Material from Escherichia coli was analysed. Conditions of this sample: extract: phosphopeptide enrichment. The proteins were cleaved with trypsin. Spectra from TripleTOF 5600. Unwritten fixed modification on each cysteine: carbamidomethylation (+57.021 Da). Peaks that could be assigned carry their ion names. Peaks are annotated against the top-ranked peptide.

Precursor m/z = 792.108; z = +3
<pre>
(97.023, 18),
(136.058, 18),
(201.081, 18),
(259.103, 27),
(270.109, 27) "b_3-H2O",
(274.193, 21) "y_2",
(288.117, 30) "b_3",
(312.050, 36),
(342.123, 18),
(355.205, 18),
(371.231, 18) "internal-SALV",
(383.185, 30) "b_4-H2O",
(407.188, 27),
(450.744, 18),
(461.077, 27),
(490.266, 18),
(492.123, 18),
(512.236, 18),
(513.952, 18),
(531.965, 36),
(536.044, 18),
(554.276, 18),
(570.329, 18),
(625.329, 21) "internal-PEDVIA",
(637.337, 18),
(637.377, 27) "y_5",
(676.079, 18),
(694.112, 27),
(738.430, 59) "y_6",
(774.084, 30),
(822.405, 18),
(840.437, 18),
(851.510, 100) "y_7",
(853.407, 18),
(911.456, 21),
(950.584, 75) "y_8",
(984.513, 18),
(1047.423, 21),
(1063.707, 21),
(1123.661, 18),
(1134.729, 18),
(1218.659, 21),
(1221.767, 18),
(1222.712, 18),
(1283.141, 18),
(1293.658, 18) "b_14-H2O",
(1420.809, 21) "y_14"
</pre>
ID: AESIPEDVIAGASALVLTSYLVR
Certainty: 0.60